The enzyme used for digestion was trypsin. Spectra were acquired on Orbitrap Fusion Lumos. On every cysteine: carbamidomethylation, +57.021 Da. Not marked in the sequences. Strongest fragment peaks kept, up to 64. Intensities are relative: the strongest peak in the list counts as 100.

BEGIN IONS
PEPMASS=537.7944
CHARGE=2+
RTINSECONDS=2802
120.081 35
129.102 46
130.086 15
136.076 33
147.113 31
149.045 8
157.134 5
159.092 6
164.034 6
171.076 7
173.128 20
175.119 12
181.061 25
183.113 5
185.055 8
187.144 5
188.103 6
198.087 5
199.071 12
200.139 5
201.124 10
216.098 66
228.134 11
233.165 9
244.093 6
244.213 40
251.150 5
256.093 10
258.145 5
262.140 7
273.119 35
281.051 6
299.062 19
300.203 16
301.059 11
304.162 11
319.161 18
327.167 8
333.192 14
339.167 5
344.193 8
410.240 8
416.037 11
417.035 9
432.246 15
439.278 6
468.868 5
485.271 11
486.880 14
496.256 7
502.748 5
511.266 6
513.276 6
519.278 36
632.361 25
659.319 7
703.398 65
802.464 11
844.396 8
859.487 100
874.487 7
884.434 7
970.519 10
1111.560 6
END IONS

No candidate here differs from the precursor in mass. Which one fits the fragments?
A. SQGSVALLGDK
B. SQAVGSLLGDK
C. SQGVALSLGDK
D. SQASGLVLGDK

(C)
Number of matched b and y ions: 8 for A, 7 for B, 11 for C and 6 for D.

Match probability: 99%
Explained peaks:
y_9	859.487
b_2	216.098
y_7	703.398
y_1-H2O	129.102
y_5	519.278
b_3	273.119
y_1	147.113
y_6	632.361
int LS-CO	173.128
y_3	319.161
y_1-NH3	130.086
y_4	432.246
b_2-NH3	199.071
int GVA	228.134
y_8	802.464
y_10-H2O++	485.271
y_10-NH3	970.519
b_3-NH3	256.093
int LS	201.124
y_2	262.140
a_2	188.103
b_2-H2O	198.087
int SLG	258.145
int LS-H2O	183.113